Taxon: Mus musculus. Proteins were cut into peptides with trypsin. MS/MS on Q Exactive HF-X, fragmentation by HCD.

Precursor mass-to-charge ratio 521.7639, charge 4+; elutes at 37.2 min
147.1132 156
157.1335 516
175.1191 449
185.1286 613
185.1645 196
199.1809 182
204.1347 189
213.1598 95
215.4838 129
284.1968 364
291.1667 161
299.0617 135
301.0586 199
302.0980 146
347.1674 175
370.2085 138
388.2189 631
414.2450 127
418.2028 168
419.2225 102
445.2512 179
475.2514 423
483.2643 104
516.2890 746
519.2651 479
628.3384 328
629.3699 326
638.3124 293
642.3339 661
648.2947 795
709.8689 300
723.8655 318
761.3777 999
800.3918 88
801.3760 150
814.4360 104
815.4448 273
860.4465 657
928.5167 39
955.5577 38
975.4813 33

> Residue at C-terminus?
Lysine (K).

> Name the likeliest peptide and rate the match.
RSGLSAGHRDVFYYSPSGK, probability 0.99

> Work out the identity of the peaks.
147.1132 -> y1, 204.1347 -> y2, 291.1667 -> y3, 388.2189 -> y4, 475.2514 -> y5, 638.3124 -> y6, 801.3760 -> y7, 414.2450 -> b4, 519.2651 -> b10^2, 642.3339 -> b12^2, 723.8655 -> b13^2, 370.2085 -> y4-18, 483.2643 -> b5-18

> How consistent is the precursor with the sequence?
That is an error of +1.4 ppm, since the calculated m/z is 521.7632.